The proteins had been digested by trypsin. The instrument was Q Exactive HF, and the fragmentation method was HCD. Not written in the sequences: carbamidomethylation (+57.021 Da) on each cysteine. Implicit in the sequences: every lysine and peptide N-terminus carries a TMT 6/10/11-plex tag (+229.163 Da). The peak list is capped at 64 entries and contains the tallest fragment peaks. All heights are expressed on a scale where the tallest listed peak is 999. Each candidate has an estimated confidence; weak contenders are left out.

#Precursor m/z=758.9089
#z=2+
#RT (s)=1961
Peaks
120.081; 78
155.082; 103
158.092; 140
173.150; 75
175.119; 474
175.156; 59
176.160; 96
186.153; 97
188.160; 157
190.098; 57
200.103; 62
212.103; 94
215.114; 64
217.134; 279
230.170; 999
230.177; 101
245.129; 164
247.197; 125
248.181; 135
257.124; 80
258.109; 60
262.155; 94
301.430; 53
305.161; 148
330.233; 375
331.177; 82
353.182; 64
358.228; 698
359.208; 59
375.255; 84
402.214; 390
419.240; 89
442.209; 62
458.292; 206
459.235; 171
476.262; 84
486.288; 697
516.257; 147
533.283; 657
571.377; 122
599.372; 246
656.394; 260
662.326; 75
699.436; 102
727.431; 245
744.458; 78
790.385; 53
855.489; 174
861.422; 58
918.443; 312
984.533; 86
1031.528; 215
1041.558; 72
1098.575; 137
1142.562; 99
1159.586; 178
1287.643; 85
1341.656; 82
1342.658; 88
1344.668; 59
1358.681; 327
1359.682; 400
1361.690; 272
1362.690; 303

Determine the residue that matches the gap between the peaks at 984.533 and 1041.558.
The residue matching the gap of 57.025 is glycine (G), residue mass 57.021.

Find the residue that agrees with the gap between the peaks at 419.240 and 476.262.
The residue mass of glycine (G) is 57.021, which matches the gap of 57.022.

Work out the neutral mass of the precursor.
1515.803 Da, from (m/z − 1.00728) × 2.

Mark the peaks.
230.170 = whole tag | 358.228 = b1+ | 486.288 = b2+ | 533.283 = y5+ | 175.119 = y1+ | 402.214 = y3-NH3+ | 330.233 = a1+ | 918.443 = y9+ | 217.134 = internal-PF-CO | 656.394 = b4+ | 599.372 = b3+ | 727.431 = b5+ | 1031.528 = y10+ | 458.292 = a2+ | 1159.586 = y11+ | 855.489 = b6+ | 459.235 = y4-NH3+ | 245.129 = internal-PF | 305.161 = y2-NH3+ | 158.092 = y1-NH3+ | 1098.575 = b9+ | 571.377 = a3+ | 155.082 = internal-GP | 699.436 = a5+ | 1142.562 = y11-NH3+ | 212.103 = internal-GGP | 419.240 = y3+ | 984.533 = b7+ | 476.262 = y4+ | 257.124 = internal-GAQ | 120.081 = immonium F | 662.326 = y6+ | 1041.558 = b8+ | 200.103 = internal-AQ | 258.109 = internal-QE | 861.422 = y8+ | 790.385 = y7+

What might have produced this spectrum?
QQIGAQEGGPFR
Est. probability: 99%
Lower-ranked matches: none found

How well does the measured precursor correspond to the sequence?
Error +2.4 ppm vs. calculated m/z 758.9071.

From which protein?
Large ribosomal subunit protein bL32m (Mrpl32, Q9DCI9), residues 138 to 149.

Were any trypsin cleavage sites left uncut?
No missed sites.